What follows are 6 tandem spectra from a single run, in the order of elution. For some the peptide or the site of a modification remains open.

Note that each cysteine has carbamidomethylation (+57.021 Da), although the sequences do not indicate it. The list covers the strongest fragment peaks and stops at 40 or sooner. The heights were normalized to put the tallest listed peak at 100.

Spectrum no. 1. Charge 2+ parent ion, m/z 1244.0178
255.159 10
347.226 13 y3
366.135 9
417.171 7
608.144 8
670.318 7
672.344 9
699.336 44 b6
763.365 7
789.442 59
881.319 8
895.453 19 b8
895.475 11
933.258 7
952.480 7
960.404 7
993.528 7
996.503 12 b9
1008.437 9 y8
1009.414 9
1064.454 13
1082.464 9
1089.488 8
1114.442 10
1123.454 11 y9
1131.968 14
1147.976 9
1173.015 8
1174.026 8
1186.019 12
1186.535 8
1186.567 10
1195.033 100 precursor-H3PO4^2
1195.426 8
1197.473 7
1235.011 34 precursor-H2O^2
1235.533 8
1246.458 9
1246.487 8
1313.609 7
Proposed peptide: RPTETNPVTS[+79.9663]NSDEECNETVK (prob. 55%) / RPTETNPVTSNS[+79.9663]DEECNETVK (prob. 35%)
Same sequence; the site is what is uncertain.
Measured neutral mass: 2486.021 Da

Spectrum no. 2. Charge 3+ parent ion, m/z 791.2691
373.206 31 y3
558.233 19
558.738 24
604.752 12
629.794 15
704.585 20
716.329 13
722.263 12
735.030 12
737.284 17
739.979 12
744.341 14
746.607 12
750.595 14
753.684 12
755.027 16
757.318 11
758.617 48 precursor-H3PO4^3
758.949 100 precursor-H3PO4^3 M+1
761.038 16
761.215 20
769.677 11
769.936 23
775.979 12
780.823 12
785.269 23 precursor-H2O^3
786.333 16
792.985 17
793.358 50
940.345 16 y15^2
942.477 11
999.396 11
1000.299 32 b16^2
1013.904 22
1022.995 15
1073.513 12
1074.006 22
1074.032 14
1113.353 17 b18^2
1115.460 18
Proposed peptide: M[+15.9949]DDDSYSHHS[+79.9663]GLEY[+79.9663]ADPEK (prob. 15%) / M[+15.9949]DDDSYS[+79.9663]HHS[+79.9663]GLEYADPEK (prob. 15%) / M[+15.9949]DDDS[+79.9663]YSHHS[+79.9663]GLEYADPEK (prob. 10%) / M[+15.9949]DDDSY[+79.9663]SHHSGLEY[+79.9663]ADPEK (prob. 5%) / something else (prob. 55%)
Same sequence; the site is what is uncertain.
Measured neutral mass: 2370.785 Da

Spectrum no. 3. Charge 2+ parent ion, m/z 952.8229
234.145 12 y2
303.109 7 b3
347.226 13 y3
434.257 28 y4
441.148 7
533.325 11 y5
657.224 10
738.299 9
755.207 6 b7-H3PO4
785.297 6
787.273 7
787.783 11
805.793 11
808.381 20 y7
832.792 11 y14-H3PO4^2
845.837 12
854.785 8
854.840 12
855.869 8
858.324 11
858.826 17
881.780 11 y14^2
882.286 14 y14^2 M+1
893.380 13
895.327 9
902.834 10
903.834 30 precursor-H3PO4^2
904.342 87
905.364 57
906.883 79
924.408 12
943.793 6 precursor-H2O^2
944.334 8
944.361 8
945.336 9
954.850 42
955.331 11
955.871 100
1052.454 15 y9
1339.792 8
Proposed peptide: AACS[+79.9663]S[+79.9663]SEEDDCVSLSK (prob. 35%) / AACS[+79.9663]SS[+79.9663]EEDDCVSLSK (prob. 35%) / AACSS[+79.9663]S[+79.9663]EEDDCVSLSK (prob. 30%)
Same sequence; the site is what is uncertain.
Measured neutral mass: 1903.631 Da

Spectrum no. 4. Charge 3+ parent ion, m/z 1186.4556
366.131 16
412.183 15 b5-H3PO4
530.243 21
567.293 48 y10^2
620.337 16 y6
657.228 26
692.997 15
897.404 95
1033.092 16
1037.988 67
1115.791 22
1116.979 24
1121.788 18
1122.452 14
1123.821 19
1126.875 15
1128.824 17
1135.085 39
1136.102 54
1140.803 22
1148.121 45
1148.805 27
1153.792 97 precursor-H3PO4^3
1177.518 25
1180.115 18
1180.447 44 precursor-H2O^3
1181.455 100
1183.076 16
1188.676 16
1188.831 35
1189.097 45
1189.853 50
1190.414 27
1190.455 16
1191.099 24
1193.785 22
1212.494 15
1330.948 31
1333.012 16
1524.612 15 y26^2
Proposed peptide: GPTSS[+79.9663]PCEEEGDEGEEDRTS[+79.9663]DLRDEASSVTR (prob. 25%) / GPTSS[+79.9663]PCEEEGDEGEEDRT[+79.9663]SDLRDEASSVTR (prob. 15%) / something else (prob. 60%)
Same sequence; the site is what is uncertain.
Measured neutral mass: 3556.345 Da

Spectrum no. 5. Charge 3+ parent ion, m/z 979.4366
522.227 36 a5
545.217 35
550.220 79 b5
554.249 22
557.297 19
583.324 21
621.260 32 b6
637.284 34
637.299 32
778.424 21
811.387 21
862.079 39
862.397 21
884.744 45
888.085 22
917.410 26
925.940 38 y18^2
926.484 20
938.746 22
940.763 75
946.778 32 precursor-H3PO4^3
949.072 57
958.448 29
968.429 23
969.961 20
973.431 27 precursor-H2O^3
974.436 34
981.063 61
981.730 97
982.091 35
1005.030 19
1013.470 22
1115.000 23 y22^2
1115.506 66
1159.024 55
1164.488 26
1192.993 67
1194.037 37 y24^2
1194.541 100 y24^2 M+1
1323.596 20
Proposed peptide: VSS[+79.9663]PVASGM[+15.9949]SSPSGGSTVSFSHTLPDFSK (prob. 45%) / VS[+79.9663]SPVASGM[+15.9949]SSPSGGSTVSFSHTLPDFSK (prob. 10%) / something else (prob. 45%)
Same sequence; the site is what is uncertain.
Measured neutral mass: 2935.288 Da

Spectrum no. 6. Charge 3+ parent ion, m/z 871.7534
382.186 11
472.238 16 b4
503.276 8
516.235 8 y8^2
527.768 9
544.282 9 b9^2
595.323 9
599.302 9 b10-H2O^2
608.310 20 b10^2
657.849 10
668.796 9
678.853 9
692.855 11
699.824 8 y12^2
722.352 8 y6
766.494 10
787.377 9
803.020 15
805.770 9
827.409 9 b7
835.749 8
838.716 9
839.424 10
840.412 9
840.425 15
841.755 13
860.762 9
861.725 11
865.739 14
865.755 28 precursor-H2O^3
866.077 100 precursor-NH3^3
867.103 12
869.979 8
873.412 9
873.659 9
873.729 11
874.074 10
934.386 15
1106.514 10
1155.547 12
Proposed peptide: QTELFAHFIQPAAQKT[+79.9663]PTS[+79.9663]PLK (prob. 75%) / QTELFAHFIQPAAQKT[+79.9663]PT[+79.9663]SPLK (prob. 10%) / something else (prob. 15%)
Same sequence; the site is what is uncertain.
Measured neutral mass: 2612.238 Da

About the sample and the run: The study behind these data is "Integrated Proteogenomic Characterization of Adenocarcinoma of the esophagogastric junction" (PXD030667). The specimen is from Homo sapiens. Proteins were digested with trypsin. Tandem mass spectra were obtained on autoflex.